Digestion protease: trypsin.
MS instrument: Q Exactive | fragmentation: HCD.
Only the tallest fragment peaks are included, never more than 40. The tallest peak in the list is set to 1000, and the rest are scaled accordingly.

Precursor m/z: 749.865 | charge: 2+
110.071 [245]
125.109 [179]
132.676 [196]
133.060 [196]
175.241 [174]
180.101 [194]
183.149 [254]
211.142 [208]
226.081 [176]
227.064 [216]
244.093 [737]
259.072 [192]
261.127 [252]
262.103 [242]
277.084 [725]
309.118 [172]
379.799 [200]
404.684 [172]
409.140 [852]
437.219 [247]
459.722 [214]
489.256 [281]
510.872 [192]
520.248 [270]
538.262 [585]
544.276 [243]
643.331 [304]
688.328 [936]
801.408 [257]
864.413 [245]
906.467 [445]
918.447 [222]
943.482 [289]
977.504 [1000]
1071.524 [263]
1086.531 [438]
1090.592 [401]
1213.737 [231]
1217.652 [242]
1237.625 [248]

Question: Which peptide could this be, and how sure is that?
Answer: IGEHTPSALAIM(ox)EN
How sure: high

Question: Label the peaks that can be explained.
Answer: b10 977.504; y6-H2O 688.328; y3 409.140; y2-H2O 244.093; int(M(ox)E) 277.084; b5 538.262; b9 906.467; b11 1090.592; b10²⁺ 489.256; b5-H2O 520.248; int(IM(ox)) 261.127; b12 1237.625; b4 437.219; y8 864.413; imm(H) 110.071; y2 262.103; y1 133.060; int(M(ox)E-H2O) 259.072

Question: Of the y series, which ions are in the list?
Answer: y1, y2, y3 and y8.